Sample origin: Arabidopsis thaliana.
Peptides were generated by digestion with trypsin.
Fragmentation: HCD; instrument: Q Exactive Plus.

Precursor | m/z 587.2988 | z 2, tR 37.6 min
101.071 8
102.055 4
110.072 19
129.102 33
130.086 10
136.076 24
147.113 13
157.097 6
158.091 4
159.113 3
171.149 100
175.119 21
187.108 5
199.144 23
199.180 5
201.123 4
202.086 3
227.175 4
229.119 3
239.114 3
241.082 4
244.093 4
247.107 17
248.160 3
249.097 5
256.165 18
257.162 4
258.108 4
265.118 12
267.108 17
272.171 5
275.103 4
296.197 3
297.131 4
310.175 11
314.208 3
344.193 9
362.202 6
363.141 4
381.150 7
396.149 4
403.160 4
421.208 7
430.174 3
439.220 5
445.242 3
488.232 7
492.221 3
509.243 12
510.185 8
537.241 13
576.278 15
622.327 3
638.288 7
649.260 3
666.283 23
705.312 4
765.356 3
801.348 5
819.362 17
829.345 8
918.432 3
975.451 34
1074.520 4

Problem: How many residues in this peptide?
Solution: 10 residues in total.

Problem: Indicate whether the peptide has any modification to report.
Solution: Negative.

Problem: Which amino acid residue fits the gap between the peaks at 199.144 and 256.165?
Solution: Gap: 57.021 | Match: glycine (G) | Residue mass: 57.021

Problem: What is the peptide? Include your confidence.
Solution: VVGVNEHEYK - near certain

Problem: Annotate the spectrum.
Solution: 102.055: imm. E | 110.072: imm. H | 129.102: y1-H2O | 130.086: y1-NH3 | 136.076: imm. Y | 147.113: y1 | 157.097: VG internal | 171.149: a2 | 199.144: b2 | 239.114: EH-CO internal | 244.093: NE internal | 249.097: EH-H2O internal | 256.165: b3 | 267.108: EH internal | 310.175: y2 | 363.141: NEH-H2O internal | 381.150: NEH internal | 396.149: EHE internal | 421.208: y3-H2O | 430.174: HEY internal | 439.220: y3 | 488.232: y8++ | 576.278: y4 | 801.348: y6-H2O | 819.362: y6 | 918.432: y7 | 975.451: y8 | 1074.520: y9

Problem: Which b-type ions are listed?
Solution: b2 and b3.

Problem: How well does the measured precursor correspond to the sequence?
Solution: The calculated m/z comes out at 587.2986, for an error of +0.4 ppm.